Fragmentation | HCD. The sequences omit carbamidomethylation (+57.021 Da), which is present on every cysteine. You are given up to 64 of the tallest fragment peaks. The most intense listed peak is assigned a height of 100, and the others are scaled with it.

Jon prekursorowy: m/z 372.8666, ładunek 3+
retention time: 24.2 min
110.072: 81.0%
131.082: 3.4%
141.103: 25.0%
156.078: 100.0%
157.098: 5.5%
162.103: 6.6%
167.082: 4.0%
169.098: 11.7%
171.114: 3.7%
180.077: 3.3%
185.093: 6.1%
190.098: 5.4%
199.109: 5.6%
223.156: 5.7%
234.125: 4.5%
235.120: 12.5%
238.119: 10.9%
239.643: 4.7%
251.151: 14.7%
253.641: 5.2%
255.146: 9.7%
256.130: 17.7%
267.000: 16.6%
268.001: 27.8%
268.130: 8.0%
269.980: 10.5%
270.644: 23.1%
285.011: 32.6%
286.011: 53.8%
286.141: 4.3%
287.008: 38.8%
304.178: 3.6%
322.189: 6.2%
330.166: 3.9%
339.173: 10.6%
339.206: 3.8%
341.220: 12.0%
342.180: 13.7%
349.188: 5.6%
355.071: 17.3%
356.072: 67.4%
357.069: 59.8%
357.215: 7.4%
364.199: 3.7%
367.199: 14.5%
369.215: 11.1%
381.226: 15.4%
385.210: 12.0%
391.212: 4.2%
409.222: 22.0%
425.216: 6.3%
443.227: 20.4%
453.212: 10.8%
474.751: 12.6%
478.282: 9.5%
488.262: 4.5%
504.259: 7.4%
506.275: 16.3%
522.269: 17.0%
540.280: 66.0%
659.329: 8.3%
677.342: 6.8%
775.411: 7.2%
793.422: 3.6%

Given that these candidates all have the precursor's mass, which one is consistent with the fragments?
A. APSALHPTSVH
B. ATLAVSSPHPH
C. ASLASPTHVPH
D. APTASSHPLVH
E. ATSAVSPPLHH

Answer: A, APSALHPTSVH.

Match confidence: 0.99
Marked peaks: 110.072 imm. H | 141.103 a2 | 156.078 y1 | 157.098 int(PS-CO) | 167.082 int(PS-H2O) | 169.098 b2 | 171.114 int(PT-CO) | 185.093 int(PS) | 199.109 int(PT) | 223.156 int(LH-CO) | 235.120 int(HP) | 238.119 b3-H2O | 251.151 int(LH) | 255.146 y2 | 256.130 b3 | 268.130 int(PTS-H2O) | 270.644 y5^2+ | 286.141 int(PTS) | 322.189 int(ALH) | 330.166 y6-H2O^2+ | 339.173 y6^2+ | 342.180 y3 | 349.188 y10^3+ | 369.215 int(PSAL) | 385.210 int(PTSV) | 409.222 int(SALH) | 425.216 y4-H2O | 443.227 y4 | 474.751 y9^2+ | 506.275 int(PSALH) | 522.269 y5-H2O | 540.280 y5 | 659.329 y6-H2O | 677.342 y6 | 775.411 b8